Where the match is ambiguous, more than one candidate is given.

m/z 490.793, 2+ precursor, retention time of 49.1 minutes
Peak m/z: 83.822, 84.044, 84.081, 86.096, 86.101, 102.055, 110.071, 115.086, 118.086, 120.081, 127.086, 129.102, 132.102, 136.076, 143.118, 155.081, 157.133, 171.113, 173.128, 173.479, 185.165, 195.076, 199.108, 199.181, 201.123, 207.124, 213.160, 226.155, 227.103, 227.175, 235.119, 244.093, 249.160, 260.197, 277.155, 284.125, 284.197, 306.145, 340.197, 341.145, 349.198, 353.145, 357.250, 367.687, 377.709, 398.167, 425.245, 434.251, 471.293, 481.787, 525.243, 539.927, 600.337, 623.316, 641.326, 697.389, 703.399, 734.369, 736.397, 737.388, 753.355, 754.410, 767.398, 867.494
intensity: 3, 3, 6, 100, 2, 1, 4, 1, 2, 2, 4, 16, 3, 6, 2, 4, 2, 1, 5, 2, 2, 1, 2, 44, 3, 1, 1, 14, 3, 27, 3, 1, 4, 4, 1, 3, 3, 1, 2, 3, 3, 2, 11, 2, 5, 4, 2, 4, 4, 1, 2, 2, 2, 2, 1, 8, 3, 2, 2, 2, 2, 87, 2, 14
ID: ILGPENPKI, probability 99%
Chemical formula: C45H77N11O13
Bond coverage: 8 of 8
Organism: Homo sapiens
Neutral mass: 979.571 Da
Order not fixed by the main ion series: none
Assignments: imm(E-H2O) = 84.04, imm(K-NH3) = 84.08, imm(L/I) = 86.10, imm(E) = 102.06, int(GP-CO) = 127.09, y1 = 132.10, int(LG-CO) = 143.12, int(GP) = 155.08, int(LG) = 171.11, int(PE-CO) = 199.11, a2 = 199.18, int(PK) = 226.16, int(PE) = 227.10, b2 = 227.18, int(EN) = 244.09, y2 = 260.20, int(GPE) = 284.13, b3 = 284.20, int(NPK) = 340.20, int(PEN) = 341.15, y6++ = 349.20, y3 = 357.25, y7++ = 377.71, int(GPEN) = 398.17, b8++ = 425.25, y8++ = 434.25, y4 = 471.29, p-H2O++ = 481.79, y5 = 600.34, y6 = 697.39, y7-H2O = 736.40, y7-NH3 = 737.39, y7 = 754.41, y8 = 867.49

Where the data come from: Origin (species): Homo sapiens. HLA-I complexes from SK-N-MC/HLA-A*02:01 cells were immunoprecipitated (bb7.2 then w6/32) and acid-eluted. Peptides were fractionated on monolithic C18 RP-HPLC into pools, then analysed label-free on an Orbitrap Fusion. Undigested sample; no protease applied. The peptide ions were fragmented by HCD; the mass spectrometer was Orbitrap Fusion.